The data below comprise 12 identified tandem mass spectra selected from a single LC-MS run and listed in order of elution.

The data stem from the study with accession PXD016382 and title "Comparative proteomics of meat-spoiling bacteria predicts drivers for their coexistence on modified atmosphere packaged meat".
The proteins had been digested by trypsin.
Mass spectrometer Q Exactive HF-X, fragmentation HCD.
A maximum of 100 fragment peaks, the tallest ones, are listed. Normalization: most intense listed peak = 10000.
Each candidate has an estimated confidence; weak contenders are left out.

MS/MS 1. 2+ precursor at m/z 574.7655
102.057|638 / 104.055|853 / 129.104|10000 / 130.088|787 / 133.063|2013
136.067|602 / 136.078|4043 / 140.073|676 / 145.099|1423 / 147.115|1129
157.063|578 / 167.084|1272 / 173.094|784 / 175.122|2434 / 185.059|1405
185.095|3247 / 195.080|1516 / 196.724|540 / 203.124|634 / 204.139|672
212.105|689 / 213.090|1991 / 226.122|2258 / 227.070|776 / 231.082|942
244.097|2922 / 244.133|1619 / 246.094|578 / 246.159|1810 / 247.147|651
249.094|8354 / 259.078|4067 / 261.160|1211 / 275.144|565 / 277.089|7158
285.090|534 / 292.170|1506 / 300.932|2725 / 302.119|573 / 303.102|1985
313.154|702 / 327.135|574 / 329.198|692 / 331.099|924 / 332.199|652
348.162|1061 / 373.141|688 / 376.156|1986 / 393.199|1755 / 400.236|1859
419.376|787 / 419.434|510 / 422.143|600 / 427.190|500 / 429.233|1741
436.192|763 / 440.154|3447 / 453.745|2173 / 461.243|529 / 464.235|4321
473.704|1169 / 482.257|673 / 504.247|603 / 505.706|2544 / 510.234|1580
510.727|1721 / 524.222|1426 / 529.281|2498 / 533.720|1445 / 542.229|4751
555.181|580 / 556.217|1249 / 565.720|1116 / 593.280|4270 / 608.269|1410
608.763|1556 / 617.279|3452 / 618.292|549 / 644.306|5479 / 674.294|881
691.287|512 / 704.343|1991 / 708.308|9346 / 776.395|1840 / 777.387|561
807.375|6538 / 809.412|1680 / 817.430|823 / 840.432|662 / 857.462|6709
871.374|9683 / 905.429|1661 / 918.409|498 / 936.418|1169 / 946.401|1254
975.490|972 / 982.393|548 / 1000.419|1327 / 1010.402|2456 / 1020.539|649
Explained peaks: 147.115 [y1 +K] | 261.160 [y2 +N] | 332.199 [y3 +A] | 461.243 [y4 +E] | 776.395 [y7 +SID] | 905.429 [y8 +E] | 244.097 [b2 +DQ] | 373.141 [b3 +E] | 129.104 [y1-H2O] | 130.088 [y1-NH3] | 244.133 [y2-NH3] | 227.070 [b2-NH3] | 102.057 [immonium E]
Ranking:
1. DQESIDEANK, strong
Modifications: none | Calculated mass: 1147.4993 Da | Measured neutral mass: 1147.516 Da | Order not shown by the fragments: D1-Q2, S4-D6

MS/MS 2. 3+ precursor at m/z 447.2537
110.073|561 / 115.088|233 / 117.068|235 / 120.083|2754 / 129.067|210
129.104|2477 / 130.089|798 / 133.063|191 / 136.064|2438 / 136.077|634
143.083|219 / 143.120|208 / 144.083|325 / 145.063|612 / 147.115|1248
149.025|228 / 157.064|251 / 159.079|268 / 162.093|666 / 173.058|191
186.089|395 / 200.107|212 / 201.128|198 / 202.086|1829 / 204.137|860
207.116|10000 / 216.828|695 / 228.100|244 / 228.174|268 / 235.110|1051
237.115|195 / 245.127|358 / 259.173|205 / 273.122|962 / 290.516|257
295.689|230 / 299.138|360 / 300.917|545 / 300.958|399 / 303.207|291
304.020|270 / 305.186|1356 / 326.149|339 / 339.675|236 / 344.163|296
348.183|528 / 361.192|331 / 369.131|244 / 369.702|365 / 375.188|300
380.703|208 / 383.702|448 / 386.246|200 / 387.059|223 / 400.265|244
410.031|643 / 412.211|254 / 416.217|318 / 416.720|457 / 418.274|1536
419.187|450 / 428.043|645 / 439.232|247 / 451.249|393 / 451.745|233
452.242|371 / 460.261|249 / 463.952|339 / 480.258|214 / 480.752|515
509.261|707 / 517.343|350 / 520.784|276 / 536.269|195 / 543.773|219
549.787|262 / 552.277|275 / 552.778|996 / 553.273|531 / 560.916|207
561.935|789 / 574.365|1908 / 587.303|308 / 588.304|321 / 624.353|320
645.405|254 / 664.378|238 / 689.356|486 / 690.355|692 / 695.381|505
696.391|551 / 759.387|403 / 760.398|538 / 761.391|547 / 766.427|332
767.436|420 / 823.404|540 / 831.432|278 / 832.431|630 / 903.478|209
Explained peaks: 147.115 [y1 +K] | 204.137 [y2 +G] | 305.186 [y3 +T] | 418.274 [y4 +L] | 517.343 [y5 +V] | 259.173 [y5²⁺] | 574.365 [y6 +G] | 645.405 [y7 +A] | 549.787 [y11²⁺] | 348.183 [b6²⁺] | 383.702 [b7²⁺ +A] | 823.404 [b8 +G] | 412.211 [b8²⁺] | 129.104 [y1-H2O] | 130.089 [y1-NH3] | 400.265 [y4-H2O] | 201.128 [y4-NH3²⁺] | 339.675 [b6-NH3²⁺] | 375.188 [b7-NH3²⁺] | 110.073 [immonium H]
Ranking:
1. LKHSNDAGVLTGK, strong
Modifications: none | Calculated mass: 1338.7256 Da | Measured neutral mass: 1338.739 Da | Order not shown by the fragments: L1-K2, H3-D6

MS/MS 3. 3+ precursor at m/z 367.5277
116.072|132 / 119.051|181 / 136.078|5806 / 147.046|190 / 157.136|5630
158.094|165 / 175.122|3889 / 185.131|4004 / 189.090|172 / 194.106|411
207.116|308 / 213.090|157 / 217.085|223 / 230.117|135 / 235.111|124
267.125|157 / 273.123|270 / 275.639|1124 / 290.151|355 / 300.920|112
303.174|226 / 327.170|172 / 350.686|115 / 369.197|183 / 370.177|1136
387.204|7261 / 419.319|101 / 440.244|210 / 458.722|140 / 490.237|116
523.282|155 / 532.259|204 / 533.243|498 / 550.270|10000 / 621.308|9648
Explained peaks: 175.122 [y1 +R] | 440.244 [y4 +AHG] | 350.686 [y6²⁺ +LM[Oxidation]] | 458.722 [y8²⁺ +SE] | 185.131 [b2 +AL] | 158.094 [y1-NH3] | 523.282 [y5-CH4SO] | 157.136 [a2]
Ranking:
1. ALSELM[Oxidation]AHGR, very strong
Modifications: oxidation on M6 | Calculated mass: 1099.5444 Da | Measured neutral mass: 1099.561 Da | Order not shown by the fragments: A1-L2, S3-E4, L5-M6, A7-G9

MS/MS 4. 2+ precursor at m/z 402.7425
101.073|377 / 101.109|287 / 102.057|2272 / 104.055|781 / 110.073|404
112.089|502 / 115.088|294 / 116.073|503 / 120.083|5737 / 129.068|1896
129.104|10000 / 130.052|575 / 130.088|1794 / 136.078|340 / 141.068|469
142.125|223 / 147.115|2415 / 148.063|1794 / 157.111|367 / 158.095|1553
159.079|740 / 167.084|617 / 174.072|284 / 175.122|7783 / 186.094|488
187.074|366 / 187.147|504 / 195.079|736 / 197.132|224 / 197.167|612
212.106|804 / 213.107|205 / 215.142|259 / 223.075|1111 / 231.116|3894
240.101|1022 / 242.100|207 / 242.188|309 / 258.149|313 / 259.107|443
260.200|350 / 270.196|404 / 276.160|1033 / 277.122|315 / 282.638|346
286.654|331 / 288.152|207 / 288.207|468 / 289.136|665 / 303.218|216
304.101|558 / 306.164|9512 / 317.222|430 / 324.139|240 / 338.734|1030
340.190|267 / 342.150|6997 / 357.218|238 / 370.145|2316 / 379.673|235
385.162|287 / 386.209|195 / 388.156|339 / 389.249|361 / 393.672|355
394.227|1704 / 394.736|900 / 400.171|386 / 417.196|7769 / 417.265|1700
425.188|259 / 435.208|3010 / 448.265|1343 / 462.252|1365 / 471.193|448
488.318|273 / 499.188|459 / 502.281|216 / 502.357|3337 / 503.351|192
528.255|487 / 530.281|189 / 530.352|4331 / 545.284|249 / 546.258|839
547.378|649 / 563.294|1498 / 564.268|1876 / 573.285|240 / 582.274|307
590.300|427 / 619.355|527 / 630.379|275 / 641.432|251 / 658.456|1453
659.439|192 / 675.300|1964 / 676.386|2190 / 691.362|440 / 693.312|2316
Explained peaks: 147.115 [y1 +K] | 260.200 [y2 +I] | 317.222 [y3 +G] | 448.265 [y4 +M] | 563.294 [y5 +D] | 242.188 [b2 +KL] | 357.218 [b3 +D] | 545.284 [b5 +MG] | 129.104 [y1-H2O] | 130.088 [y1-NH3] | 340.190 [b3-NH3] | 528.255 [b5-NH3] | 101.109 [a1] | 394.227 [prec-NH3²⁺] | 104.055 [immonium M]
Ranking:
1. KLDMGIK, strong
Modifications: none | Calculated mass: 803.4575 Da | Measured neutral mass: 803.470 Da | Order not shown by the fragments: K1-L2

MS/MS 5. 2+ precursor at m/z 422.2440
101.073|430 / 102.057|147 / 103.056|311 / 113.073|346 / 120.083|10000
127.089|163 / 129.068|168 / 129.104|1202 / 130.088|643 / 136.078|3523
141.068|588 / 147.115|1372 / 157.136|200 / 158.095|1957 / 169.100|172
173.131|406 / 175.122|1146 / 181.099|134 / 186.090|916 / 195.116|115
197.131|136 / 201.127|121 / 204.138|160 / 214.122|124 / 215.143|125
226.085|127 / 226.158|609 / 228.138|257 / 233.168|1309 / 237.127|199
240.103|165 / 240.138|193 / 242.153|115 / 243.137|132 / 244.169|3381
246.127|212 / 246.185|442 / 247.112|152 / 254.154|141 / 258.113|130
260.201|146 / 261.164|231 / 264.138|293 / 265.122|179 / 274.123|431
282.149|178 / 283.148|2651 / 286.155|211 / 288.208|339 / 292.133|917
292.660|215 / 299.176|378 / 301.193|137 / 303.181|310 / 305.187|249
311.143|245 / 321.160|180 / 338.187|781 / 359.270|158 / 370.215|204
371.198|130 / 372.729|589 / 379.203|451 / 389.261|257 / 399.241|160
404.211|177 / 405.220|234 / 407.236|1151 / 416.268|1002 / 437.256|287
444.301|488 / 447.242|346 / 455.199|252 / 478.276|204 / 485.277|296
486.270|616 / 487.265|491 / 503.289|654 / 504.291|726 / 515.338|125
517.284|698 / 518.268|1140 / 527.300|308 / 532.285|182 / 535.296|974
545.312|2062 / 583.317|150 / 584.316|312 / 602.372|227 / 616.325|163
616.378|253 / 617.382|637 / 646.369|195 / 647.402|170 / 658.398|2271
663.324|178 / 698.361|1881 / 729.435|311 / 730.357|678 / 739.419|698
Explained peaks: 175.122 [y1 +R] | 303.181 [y2 +Q] | 416.268 [y3 +L] | 545.312 [y4 +E] | 658.398 [y5 +L] | 729.435 [y6 +A] | 186.090 [b2 +NA] | 299.176 [b3 +L] | 286.155 [y2-NH3] | 399.241 [y3-NH3] | 527.300 [y4-H2O] | 282.149 [b3-NH3] | 158.095 [a2] | 101.073 [immonium Q] | 102.057 [immonium E]
Ranking:
1. NALELQR, very strong
Modifications: none | Calculated mass: 842.4610 Da | Measured neutral mass: 842.473 Da | Order not shown by the fragments: none

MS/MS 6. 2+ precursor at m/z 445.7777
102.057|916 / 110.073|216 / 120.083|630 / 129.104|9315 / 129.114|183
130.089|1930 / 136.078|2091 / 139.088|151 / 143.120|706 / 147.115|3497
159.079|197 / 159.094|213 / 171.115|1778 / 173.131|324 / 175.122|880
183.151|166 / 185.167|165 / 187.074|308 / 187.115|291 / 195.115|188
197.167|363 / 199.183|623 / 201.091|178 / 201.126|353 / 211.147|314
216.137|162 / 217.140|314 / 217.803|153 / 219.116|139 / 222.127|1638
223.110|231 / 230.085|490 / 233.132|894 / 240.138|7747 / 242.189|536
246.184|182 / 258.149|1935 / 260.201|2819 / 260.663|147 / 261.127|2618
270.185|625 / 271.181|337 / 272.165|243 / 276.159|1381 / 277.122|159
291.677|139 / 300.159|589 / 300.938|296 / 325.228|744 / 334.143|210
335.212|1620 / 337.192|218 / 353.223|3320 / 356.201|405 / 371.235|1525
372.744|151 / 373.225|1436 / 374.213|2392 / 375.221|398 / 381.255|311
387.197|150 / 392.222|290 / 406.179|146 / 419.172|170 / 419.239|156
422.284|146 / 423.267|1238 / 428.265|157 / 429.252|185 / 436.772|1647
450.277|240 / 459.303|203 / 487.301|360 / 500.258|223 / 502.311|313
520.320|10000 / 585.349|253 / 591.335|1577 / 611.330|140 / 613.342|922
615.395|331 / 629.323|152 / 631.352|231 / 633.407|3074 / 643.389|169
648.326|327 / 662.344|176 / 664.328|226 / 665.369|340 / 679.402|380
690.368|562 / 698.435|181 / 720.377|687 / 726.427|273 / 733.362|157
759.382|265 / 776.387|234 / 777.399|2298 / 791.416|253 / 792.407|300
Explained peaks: 147.115 [y1 +K] | 260.201 [y2 +L] | 423.267 [y3 +Y] | 520.320 [y4 +P] | 260.663 [y4²⁺] | 633.407 [y5 +I] | 381.255 [y6²⁺ +K] | 258.149 [b2 +EK] | 371.235 [b3 +I] | 631.352 [b5 +PY] | 129.104 [y1-H2O] | 130.089 [y1-NH3] | 242.189 [y2-H2O] | 502.311 [y4-H2O] | 372.744 [y6-NH3²⁺] | 240.138 [b2-H2O] | 353.223 [b3-H2O] | 450.277 [b4-H2O] | 613.342 [b5-H2O] | 726.427 [b6-H2O] | 102.057 [a1] | 436.772 [prec-H2O²⁺] | 183.151 [internal-IP-CO] | 211.147 [internal-IP] | 233.132 [internal-PY-CO] | 261.127 [internal-PY] | 374.213 [internal-IPY] | 487.301 [internal-IPYL] | 136.078 [immonium Y]
Ranking:
1. EKIPYLK, very strong
Modifications: none | Calculated mass: 889.5273 Da | Measured neutral mass: 889.541 Da | Order not shown by the fragments: none

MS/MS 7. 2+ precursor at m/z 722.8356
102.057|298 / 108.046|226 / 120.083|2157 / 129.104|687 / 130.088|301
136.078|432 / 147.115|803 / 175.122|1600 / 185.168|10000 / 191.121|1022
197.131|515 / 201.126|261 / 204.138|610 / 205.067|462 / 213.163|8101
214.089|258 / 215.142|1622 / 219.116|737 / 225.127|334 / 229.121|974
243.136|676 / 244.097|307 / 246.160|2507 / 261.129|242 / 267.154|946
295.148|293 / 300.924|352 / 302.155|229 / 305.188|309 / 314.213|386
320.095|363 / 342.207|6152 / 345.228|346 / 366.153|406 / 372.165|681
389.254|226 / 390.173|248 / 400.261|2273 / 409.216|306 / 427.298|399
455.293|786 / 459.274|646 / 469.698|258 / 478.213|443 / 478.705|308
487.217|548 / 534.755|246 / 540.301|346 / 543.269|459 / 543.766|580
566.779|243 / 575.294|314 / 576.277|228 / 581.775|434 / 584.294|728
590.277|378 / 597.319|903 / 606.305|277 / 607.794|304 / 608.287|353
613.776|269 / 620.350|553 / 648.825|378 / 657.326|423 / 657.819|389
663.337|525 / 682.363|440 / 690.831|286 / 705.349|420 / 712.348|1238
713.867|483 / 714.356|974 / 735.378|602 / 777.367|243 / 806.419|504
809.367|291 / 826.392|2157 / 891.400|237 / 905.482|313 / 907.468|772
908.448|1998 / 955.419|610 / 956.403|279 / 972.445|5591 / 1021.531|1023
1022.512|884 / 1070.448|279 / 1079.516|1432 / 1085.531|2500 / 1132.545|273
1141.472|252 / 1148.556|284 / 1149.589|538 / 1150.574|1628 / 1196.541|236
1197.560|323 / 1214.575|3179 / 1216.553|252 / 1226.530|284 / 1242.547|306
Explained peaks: 147.115 [y1 +K] | 400.261 [y4 +PGV] | 620.350 [y6 +GY] | 735.378 [y7 +D] | 806.419 [y8 +A] | 907.468 [y9 +T] | 1079.516 [y11 +GD] | 613.776 [y12²⁺ +M[Oxidation]] | 219.116 [b2 +AF] | 366.153 [b3 +M[Oxidation]] | 129.104 [y1-H2O] | 130.088 [y1-NH3] | 302.155 [b3-CH4SO] | 191.121 [a2] | 690.831 [prec-CH4SO²⁺] | 120.083 [immonium F] | 136.078 [immonium Y]
Ranking:
1. AFM[Oxidation]GDTADGYPGVK, strong
Modifications: oxidation on M3 | Calculated mass: 1443.6340 Da | Measured neutral mass: 1443.657 Da | Order not shown by the fragments: A1-F2, G4-D5, G9-Y10, P11-V13

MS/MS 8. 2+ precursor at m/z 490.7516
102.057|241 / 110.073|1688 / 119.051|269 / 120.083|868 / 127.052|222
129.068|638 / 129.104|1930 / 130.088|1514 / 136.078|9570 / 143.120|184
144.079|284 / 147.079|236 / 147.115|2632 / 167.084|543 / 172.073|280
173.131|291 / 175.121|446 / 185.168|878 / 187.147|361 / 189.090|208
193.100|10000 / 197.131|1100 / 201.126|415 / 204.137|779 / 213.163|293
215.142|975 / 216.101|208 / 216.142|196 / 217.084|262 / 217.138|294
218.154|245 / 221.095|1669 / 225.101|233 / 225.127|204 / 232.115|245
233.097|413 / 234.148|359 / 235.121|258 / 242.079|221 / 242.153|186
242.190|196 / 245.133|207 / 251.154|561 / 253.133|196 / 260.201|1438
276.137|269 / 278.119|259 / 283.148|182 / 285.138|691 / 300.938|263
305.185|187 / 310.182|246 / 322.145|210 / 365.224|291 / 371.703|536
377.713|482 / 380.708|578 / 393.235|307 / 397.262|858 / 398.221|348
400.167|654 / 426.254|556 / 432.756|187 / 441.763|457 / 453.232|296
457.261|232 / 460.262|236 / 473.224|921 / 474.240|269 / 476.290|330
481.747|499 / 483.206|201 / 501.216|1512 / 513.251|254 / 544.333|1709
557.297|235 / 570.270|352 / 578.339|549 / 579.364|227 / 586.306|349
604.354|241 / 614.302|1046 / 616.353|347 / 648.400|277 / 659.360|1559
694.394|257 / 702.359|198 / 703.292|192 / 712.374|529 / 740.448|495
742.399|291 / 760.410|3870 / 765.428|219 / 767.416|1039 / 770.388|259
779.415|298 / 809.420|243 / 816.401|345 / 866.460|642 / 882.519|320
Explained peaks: 147.115 [y1 +K] | 260.201 [y2 +L] | 397.262 [y3 +H] | 544.333 [y4 +F] | 659.360 [y5 +D] | 760.410 [y6 +T] | 380.708 [y6²⁺] | 221.095 [b2 +GY] | 322.145 [b3 +T] | 129.104 [y1-H2O] | 130.088 [y1-NH3] | 242.190 [y2-H2O] | 742.399 [y6-H2O] | 371.703 [y6-H2O²⁺] | 453.232 [y7-H2O²⁺] | 703.292 [b6-H2O] | 193.100 [a2] | 481.747 [prec-H2O²⁺] | 189.090 [internal-TD-CO] | 217.084 [internal-TD] | 251.154 [internal-HL] | 285.138 [internal-FH] | 398.221 [internal-FHL] | 400.167 [internal-DFH] | 501.216 [internal-TDFH] | 513.251 [internal-DFHL] | 110.073 [immonium H] | 120.083 [immonium F] | 136.078 [immonium Y]
Ranking:
1. GYTDFHLK, very strong
Modifications: none | Calculated mass: 979.4763 Da | Measured neutral mass: 979.489 Da | Order not shown by the fragments: G1-Y2

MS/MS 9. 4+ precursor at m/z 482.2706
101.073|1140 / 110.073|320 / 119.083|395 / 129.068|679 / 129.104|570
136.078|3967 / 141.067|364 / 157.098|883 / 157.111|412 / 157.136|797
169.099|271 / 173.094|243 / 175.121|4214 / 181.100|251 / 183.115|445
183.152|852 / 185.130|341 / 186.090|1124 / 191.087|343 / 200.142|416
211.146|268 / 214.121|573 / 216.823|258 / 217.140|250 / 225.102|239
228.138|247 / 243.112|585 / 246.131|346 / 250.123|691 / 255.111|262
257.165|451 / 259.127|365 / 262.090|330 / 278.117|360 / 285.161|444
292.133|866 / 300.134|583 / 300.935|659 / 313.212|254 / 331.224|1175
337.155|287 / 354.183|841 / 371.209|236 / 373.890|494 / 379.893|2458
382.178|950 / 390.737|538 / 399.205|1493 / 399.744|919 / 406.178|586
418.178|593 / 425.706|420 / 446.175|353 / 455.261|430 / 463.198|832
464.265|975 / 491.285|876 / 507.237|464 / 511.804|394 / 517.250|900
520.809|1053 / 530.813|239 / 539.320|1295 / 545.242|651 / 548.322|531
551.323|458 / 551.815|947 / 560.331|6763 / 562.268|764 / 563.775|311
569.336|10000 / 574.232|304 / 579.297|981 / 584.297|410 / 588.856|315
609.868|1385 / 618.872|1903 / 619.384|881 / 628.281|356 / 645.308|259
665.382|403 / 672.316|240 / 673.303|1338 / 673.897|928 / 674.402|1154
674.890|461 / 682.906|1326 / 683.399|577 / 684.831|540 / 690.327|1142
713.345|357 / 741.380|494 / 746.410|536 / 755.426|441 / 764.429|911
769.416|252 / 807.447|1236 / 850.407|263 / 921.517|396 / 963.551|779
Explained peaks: 175.121 [y1 +R] | 331.224 [y2 +R] | 399.744 [y6²⁺] | 464.265 [y7²⁺ +E] | 520.809 [y8²⁺ +I] | 569.336 [y9²⁺ +P] | 379.893 [y9³⁺] | 618.872 [y10²⁺ +V] | 682.906 [y11²⁺ +Q] | 764.429 [y12²⁺ +Y] | 157.098 [b2 +VG] | 214.121 [b3 +G] | 285.161 [b4 +A] | 399.205 [b5 +N] | 562.268 [b6 +Y] | 690.327 [b7 +Q] | 157.111 [y1-H2O] | 313.212 [y2-H2O] | 390.737 [y6-H2O²⁺] | 455.261 [y7-H2O²⁺] | 511.804 [y8-H2O²⁺] | 560.331 [y9-H2O²⁺] | 609.868 [y10-H2O²⁺] | 673.897 [y11-H2O²⁺] | 755.426 [y12-H2O²⁺] | 382.178 [b5-NH3] | 545.242 [b6-NH3] | 672.316 [b7-H2O] | 673.303 [b7-NH3] | 129.104 [a2] | 257.165 [a4] | 371.209 [a5] | 129.068 [internal-GA] | 183.152 [internal-PI-CO] | 186.090 [internal-AN] | 200.142 [internal-QV-CO] | 211.146 [internal-PI] | 228.138 [internal-QV] | 243.112 [internal-GAN] | 250.123 [internal-NY-CO] | 278.117 [internal-NY] | 292.133 [internal-YQ] | 300.134 [internal-GGAN] | 406.178 [internal-NYQ] | 101.073 [immonium Q] | 136.078 [immonium Y] | 674.402 [y11-H2O²⁺+i]
Ranking:
1. VGGANYQVPIEVRPDRR, very strong
Modifications: none | Calculated mass: 1925.0231 Da | Measured neutral mass: 1925.053 Da | Order not shown by the fragments: V1-G2, V12-D15

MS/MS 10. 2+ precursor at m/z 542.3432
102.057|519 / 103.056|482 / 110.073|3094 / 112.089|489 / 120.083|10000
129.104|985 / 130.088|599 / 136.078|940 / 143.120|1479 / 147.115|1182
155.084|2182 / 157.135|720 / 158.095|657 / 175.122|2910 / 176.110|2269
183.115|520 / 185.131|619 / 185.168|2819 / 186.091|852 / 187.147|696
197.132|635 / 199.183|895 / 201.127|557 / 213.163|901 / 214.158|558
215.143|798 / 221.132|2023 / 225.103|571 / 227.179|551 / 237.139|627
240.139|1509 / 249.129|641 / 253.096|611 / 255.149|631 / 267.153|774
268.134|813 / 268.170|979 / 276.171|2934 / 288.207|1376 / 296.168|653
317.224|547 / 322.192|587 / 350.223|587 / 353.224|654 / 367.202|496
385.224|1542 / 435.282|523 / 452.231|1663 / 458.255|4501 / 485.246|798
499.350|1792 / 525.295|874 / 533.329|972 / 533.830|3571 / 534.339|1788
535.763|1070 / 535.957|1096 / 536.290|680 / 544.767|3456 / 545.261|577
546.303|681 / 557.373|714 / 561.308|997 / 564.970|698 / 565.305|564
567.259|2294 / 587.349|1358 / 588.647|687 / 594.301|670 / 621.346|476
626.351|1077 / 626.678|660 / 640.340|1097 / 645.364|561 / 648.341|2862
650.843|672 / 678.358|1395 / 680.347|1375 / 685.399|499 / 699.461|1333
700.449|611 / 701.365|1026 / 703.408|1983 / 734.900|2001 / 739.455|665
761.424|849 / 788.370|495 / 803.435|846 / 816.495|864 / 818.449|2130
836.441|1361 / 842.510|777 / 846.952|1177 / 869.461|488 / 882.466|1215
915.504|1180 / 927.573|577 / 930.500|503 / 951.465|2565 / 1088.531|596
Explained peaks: 175.122 [y1 +R] | 699.461 [y6] | 927.573 [y8 +ID] | 385.224 [b3 +RID] | 739.455 [b6 +LQL] | 158.095 [y1-NH3] | 533.830 [prec-NH3²⁺] | 112.089 [immonium R-NH3]
Ranking:
1. RIDLQLIGR, strong
Modifications: none | Calculated mass: 1082.6560 Da | Measured neutral mass: 1082.672 Da | Order not shown by the fragments: I2-D3, L4-L6, I7-G8
Likely interfering peptide: GIPGISGIDTR (2+), giving 268.170 [b3] | 276.171 [y2] | 561.308 [y5] | 648.341 [y6] | 761.424 [y7] | 818.449 [y8] | 915.504 [y9]

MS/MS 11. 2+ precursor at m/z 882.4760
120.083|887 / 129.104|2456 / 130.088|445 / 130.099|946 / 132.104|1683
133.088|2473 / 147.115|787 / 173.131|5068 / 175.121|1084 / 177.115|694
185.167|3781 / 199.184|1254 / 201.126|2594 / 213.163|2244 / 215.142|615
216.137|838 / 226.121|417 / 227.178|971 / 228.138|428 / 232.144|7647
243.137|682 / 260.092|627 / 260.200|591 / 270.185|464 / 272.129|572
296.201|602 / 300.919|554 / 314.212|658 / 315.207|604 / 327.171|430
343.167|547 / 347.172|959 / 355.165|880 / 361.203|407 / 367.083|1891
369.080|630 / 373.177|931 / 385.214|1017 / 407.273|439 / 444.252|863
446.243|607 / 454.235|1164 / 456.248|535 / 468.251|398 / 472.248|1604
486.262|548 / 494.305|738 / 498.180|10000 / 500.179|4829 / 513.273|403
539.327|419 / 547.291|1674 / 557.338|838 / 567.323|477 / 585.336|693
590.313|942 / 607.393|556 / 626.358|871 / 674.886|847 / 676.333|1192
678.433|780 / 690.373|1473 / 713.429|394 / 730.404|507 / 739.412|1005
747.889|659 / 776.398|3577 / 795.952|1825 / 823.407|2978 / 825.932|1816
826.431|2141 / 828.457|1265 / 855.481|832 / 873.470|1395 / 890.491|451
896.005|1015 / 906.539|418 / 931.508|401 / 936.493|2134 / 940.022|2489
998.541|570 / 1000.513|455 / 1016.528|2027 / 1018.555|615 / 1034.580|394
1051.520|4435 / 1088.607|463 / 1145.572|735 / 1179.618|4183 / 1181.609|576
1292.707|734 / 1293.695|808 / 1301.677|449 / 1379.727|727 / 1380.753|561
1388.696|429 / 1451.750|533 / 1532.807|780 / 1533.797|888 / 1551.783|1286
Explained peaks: 175.121 [y1 +R] | 232.144 [y2 +G] | 347.172 [y3 +D] | 446.243 [y4 +V] | 547.291 [y5 +T] | 676.333 [y6 +E] | 823.407 [y7 +F] | 936.493 [y8 +I] | 1051.520 [y9 +D] | 1179.618 [y10 +K] | 590.313 [y10²⁺] | 1292.707 [y11 +I] | 1379.727 [y12 +S] | 690.373 [y12²⁺] | 747.889 [y13²⁺ +D] | 1551.783 [y14 +G] | 776.398 [y14²⁺] | 825.932 [y15²⁺ +V] | 213.163 [b2 +IV] | 270.185 [b3 +G] | 385.214 [b4 +D] | 472.248 [b5 +S] | 585.336 [b6 +I] | 713.429 [b7 +K] | 828.457 [b8 +D] | 1088.607 [b10 +IF] | 1532.807 [b14] | 454.235 [b5-H2O] | 567.323 [b6-H2O] | 1301.677 [b12-NH3] | 185.167 [a2] | 444.252 [a5] | 557.338 [a6] | 873.470 [prec-H2O²⁺] | 173.131 [internal-SI-CO] | 201.126 [internal-SI] | 260.092 [internal-GDS] | 272.129 [internal-VGD] | 373.177 [internal-GDSI] | 120.083 [immonium F] | 826.431 [y15²⁺+i] | 1533.797 [b14+i]
Ranking:
1. IVGDSIKDIFETVDGR, very strong
Modifications: none | Calculated mass: 1762.9101 Da | Measured neutral mass: 1762.937 Da | Order not shown by the fragments: none

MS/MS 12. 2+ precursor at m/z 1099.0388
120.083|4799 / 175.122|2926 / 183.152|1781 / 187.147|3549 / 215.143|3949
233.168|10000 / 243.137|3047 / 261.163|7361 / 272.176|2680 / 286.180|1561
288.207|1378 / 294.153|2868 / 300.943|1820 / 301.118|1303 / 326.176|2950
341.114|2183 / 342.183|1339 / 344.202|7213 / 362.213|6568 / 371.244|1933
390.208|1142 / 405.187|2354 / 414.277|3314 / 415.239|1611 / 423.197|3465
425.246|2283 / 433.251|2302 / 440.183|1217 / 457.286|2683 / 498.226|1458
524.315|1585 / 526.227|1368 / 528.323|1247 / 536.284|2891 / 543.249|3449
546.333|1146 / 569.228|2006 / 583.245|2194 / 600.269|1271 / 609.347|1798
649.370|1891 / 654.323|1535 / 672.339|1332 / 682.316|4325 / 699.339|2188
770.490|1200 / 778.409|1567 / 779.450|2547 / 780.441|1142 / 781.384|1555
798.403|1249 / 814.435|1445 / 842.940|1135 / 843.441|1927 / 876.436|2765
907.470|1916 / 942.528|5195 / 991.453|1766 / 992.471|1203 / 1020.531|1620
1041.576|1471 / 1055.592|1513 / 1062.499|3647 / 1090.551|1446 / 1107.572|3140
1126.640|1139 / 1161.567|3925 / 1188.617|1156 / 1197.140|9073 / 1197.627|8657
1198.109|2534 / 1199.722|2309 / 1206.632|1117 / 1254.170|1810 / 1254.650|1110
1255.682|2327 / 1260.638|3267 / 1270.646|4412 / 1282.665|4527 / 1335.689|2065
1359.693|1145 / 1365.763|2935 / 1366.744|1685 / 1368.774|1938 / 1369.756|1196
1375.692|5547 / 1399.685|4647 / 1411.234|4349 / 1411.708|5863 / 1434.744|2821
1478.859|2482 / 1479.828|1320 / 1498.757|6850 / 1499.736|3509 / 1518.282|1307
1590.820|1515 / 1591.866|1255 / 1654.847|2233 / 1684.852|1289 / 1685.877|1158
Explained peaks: 294.153 [y2 +M[Oxidation]K] | 423.197 [y3 +E] | 536.284 [y4 +I] | 649.370 [y5 +L] | 778.409 [y6 +E] | 1020.531 [y8 +LE] | 1107.572 [y9 +S] | 1270.646 [y10 +Y] | 1399.685 [y11 +E] | 1498.757 [y12 +V] | 1654.847 [y14 +GV] | 243.137 [b2 +LE] | 543.249 [b5 +DNA] | 600.269 [b6 +G] | 699.339 [b7 +V] | 798.403 [b8 +V] | 405.187 [y3-H2O] | 1090.551 [y9-NH3] | 1335.689 [y11-CH4SO] | 526.227 [b5-NH3] | 583.245 [b6-NH3] | 682.316 [b7-NH3] | 781.384 [b8-NH3] | 215.143 [a2] | 301.118 [internal-DNA] | 342.183 [internal-NAGV]
Ranking:
1. LEDNAGVVEYSLEELIEM[Oxidation]K, strong
Modifications: oxidation on M18 | Calculated mass: 2196.0508 Da | Measured neutral mass: 2196.063 Da | Order not shown by the fragments: L1-E2, D3-A5, L12-E13, M18-K19